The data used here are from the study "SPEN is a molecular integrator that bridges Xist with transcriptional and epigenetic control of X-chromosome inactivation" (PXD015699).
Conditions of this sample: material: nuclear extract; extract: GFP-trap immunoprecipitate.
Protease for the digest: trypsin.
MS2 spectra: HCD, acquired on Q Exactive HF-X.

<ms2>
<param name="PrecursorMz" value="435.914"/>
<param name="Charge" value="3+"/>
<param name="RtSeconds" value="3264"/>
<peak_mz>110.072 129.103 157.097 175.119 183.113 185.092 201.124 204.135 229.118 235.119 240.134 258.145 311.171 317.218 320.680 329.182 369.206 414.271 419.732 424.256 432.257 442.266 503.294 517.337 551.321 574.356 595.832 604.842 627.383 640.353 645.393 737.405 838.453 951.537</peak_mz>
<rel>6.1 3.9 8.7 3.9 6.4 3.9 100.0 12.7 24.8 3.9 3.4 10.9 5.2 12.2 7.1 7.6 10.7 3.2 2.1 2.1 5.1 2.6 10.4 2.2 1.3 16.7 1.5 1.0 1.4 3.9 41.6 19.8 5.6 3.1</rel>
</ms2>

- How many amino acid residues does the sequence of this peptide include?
  13 residues long.

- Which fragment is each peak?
  175.12 -> y1, 432.26 -> y4, 503.29 -> y5, 640.35 -> y6, 320.68 -> y6^2+, 737.41 -> y7, 369.21 -> y7^2+, 838.45 -> y8, 419.73 -> y8^2+, 951.54 -> y9, 604.84 -> y12^2+, 185.09 -> b2, 595.83 -> y12-H2O^2+, 551.32 -> b6-H2O, 157.10 -> a2, 240.13 -> int. SGI-H2O, 258.15 -> int. SGI, 329.18 -> int. ALGS, 110.07 -> Imm-H

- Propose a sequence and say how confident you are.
  1) PSGILTPHALGSR (99%)

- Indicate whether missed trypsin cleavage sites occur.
  No site was missed.

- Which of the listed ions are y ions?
  y1, y4, y5, y6, y7, y8, y9 and y12.